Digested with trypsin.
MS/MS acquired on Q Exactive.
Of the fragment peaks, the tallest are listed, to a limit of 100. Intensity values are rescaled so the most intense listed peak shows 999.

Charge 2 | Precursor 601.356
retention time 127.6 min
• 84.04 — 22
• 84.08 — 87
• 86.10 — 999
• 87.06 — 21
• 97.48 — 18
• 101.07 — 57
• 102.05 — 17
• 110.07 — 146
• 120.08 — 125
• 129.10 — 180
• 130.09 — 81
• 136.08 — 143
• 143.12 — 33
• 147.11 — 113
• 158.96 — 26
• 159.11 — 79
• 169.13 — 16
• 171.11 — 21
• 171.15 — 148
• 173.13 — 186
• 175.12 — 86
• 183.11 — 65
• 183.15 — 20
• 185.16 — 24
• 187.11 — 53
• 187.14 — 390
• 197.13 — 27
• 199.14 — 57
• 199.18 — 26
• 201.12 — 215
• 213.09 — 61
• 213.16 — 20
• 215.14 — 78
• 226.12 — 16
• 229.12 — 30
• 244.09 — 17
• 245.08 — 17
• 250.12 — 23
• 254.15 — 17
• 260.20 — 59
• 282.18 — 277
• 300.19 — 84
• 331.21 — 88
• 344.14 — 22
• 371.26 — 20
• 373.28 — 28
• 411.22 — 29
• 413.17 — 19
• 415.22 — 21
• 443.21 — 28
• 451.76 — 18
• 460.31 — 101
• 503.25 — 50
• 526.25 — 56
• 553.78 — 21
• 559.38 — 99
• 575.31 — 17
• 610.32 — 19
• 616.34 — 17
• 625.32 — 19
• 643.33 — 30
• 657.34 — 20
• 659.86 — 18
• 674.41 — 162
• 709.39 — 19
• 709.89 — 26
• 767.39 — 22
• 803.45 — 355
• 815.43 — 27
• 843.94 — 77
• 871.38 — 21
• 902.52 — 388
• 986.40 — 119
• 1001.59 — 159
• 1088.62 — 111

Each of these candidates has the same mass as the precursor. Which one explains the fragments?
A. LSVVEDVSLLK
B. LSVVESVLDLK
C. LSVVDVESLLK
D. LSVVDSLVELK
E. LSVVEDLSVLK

It is A, LSVVEDVSLLK. Matched b and y ion counts: 14 for A, 10 for B, 11 for C, 9 for D and 12 for E.

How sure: almost certain
Identified fragments:
147.11 y1+ +K
260.20 y2+ +L
373.28 y3+ +L
460.31 y4+ +S
559.38 y5+ +V
674.41 y6+ +D
803.45 y7+ +E
902.52 y8+ +V
451.76 y8++
1001.59 y9+ +V
1088.62 y10+ +S
201.12 b2+ +LS
300.19 b3+ +V
643.33 b6+ +VED
129.10 y1-H2O+
130.09 y1-NH3+
183.11 b2-H2O+
282.18 b3-H2O+
625.32 b6-H2O+
173.13 a2+
159.11 internal SV-CO
171.15 internal VV-CO
187.11 internal SV
199.14 internal VV
229.12 internal VE
245.08 internal ED
344.14 internal VED
415.22 internal SVVE
443.21 internal VVED
84.04 Imm-E-H2O
84.08 Imm-K-NH3
86.10 Imm-L/I
102.05 Imm-E